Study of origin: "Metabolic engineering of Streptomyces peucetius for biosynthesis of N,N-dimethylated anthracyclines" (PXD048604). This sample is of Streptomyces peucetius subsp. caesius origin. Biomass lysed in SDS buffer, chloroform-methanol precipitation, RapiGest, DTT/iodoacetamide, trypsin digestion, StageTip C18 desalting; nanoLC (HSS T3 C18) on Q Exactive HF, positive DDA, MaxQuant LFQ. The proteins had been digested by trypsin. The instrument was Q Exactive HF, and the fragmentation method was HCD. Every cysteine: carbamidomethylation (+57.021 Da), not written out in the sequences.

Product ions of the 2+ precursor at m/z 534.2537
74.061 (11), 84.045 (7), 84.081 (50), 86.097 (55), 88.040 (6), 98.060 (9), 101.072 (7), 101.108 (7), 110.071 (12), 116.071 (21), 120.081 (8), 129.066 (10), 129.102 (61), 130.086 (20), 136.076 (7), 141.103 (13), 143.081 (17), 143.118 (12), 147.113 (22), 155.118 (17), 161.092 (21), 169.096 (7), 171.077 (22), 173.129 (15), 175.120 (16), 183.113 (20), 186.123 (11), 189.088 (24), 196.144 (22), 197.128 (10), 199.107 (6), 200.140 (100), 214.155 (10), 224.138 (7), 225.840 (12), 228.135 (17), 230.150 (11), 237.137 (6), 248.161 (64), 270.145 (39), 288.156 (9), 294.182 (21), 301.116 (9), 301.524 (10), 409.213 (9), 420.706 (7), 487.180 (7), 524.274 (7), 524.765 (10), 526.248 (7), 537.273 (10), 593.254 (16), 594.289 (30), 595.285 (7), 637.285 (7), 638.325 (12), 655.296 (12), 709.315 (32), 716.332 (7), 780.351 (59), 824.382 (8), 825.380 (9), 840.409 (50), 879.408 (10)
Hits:
  STVAN(+0.98)GQDFK (99%)
Precursor mass error: -0.2 ppm | Intensity explained: 41% | Bond coverage: 8 of 9 | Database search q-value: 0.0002 | Neutral mass: 1066.493 Da
Assigned peaks:
74.061 11 immonium T
84.045 7 immonium Q-NH3
84.081 50 immonium K-NH3
86.097 55 unassigned
88.040 6 immonium D
98.060 9 unassigned
101.072 7 immonium Q
101.108 7 immonium K
110.071 12 unassigned
116.071 21 unassigned
120.081 8 immonium F
129.066 10 unassigned
129.102 61 y1-H2O
130.086 20 y1-NH3
136.076 7 unassigned
141.103 13 unassigned
143.081 17 unassigned
143.118 12 unassigned
147.113 22 y1
155.118 17 unassigned
161.092 21 a2
169.096 7 unassigned
171.077 22 b2-H2O
173.129 15 unassigned
175.120 16 unassigned
183.113 20 unassigned
186.123 11 unassigned
189.088 24 b2
196.144 22 unassigned
197.128 10 unassigned
199.107 6 unassigned
200.140 100 unassigned
214.155 10 unassigned
224.138 7 unassigned
225.840 12 unassigned
228.135 17 unassigned
230.150 11 unassigned
237.137 6 unassigned
248.161 64 unassigned
270.145 39 b3-H2O
288.156 9 b3
294.182 21 y2
301.116 9 internal N(+0.98)GQ
301.524 10 unassigned
409.213 9 y3
420.706 7 unassigned
487.180 7 unassigned
524.274 7 unassigned
524.765 10 unassigned
526.248 7 unassigned
537.273 10 y4
593.254 16 unassigned
594.289 30 y5
595.285 7 unassigned
637.285 7 unassigned
638.325 12 unassigned
655.296 12 unassigned
709.315 32 y6
716.332 7 unassigned
780.351 59 y7
824.382 8 unassigned
825.380 9 unassigned
840.409 50 unassigned
879.408 10 unassigned